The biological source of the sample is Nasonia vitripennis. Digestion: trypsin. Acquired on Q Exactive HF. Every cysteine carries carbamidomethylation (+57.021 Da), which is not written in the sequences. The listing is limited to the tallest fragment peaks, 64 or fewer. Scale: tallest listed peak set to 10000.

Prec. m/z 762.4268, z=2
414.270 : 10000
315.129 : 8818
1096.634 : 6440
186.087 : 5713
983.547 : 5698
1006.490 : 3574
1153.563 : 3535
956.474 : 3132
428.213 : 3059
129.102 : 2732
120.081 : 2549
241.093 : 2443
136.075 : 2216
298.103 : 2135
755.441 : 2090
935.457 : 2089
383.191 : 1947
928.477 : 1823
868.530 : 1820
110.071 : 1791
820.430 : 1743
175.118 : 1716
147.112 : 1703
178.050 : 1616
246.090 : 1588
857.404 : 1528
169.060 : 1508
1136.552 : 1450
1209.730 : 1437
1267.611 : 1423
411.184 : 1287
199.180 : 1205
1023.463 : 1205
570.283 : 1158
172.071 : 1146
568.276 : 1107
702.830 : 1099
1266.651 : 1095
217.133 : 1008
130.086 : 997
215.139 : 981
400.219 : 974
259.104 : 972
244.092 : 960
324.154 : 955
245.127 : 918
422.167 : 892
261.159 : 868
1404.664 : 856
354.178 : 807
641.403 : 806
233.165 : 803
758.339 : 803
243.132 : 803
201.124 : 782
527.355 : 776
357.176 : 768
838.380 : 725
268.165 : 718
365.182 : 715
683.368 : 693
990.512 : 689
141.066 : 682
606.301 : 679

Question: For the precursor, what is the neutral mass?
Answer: The value is 1522.839 Da, the product of (m/z − 1.00728) and 2.

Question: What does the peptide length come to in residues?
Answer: 14 residues.

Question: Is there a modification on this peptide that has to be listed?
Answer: No reportable modification.

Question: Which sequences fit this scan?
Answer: ANEIIDLNNLPGIK
Est. probability: 0.99
Other possibilities: none

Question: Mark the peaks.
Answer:
y1-H2O 129.102
y1-NH3 130.086
y1 147.112
b2-NH3 169.060
b2 186.087
int EI-CO 215.139
int EI 243.132
int NE 244.092
int LPG 268.165
b3-NH3 298.103
b3 315.129
int NEI 357.176
a4 400.219
b4-NH3 411.184
y4 414.270
b4 428.213
y5 527.355
y6 641.403
y7 755.441
y8 868.530
y9 983.547
y10 1096.634

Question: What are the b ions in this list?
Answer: b2, b3 and b4.

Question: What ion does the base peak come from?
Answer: m/z 414.270: y4, the last 4 residues (PGIK), charge 1+.